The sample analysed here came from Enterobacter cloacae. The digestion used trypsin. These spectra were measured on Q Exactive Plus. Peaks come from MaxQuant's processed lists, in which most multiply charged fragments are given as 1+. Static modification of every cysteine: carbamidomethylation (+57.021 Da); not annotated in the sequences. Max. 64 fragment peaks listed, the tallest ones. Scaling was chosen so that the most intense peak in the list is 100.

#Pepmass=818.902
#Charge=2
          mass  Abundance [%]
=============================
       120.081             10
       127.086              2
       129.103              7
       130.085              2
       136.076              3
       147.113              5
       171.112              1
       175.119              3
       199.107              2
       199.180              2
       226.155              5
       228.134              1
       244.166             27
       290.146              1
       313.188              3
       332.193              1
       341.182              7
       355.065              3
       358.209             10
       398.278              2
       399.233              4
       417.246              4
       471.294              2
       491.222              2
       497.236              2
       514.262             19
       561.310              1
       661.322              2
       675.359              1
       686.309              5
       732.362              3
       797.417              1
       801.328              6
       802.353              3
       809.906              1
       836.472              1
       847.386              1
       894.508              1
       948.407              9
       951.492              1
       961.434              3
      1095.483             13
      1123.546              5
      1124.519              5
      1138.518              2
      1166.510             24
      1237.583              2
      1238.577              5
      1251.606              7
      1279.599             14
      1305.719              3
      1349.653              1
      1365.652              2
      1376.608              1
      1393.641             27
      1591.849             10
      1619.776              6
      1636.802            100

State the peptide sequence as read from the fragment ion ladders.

Since the precursor at m/z 818.902 has charge 2+, its neutral mass is 1635.789 Da.

From a start of water plus a proton (19.018), the y ions read from the C-terminal end:
y1 147.113: +128.095 = K
y2 244.166: +97.053 = P
y3 358.209: +114.043 = N
y4 471.294: +113.085 = L/I
y(n) 836.472: +365.178 = a gap, left open
y(n) 951.492: +115.020 = D
y(n) 1123.546: +172.054 = a gap that fits D + G (order open)
y(n) 1238.577: +115.031 = perhaps D
Step from the last y ion to MH+: 398.22 = a gap, left open

Take a proton (1.007) as the start and read the b series from the N-terminus:
b(n) 399.233: +398.226 = a gap, left open
b(n) 514.262: +115.029 = perhaps D
b(n) 686.309: +172.047 = a gap that fits D + G (order open)
b(n) 948.407: +262.098 = a gap that fits D + F, or M + M (order open)
b(n) 1095.483: +147.076 = F
b(n) 1166.510: +71.027 = A
b(n) 1279.599: +113.089 = L/I
b(n) 1393.641: +114.042 = N
Subtracting water and the last b ion from MH+: 225.15 = a gap that fits K + P (order open)

b 948.407 plus y 836.472 differs from the neutral mass plus two protons by 147.07 = F

Result: [398.226][115.029][172.047]DFFALNPK, incomplete where a mass is shown. Mass does not tell L from I, so L stands for either.

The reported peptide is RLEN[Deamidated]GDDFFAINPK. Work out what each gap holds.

RLE weighs 398.228, for the gap of 398.226.
N[Deamidated] weighs 115.027, for the gap of 115.029.
GD weighs 172.048, for the gap of 172.047.
Peptide mass: 1635.789 Da (calculated).

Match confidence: near certain
Interpreted peaks:
1636.802: prec
1393.641: b12
244.166: y2
1166.510: b10
514.262: b4
1279.599: b11
1095.483: b9
120.081: immonium F
358.209: y3
948.407: b8
1251.606: a11
341.182: y3-NH3
129.103: y1-H2O
147.113: y1
686.309: b6
226.155: y2-H2O
1238.577: y11
1123.546: y10
399.233: b3
1365.652: a12
1138.518: a10
497.236: b4-NH3
130.085: y1-NH3
471.294: y4
951.492: y8
228.134: int. IN
836.472: y7
1376.608: b12-NH3
809.906: prec-H2O^2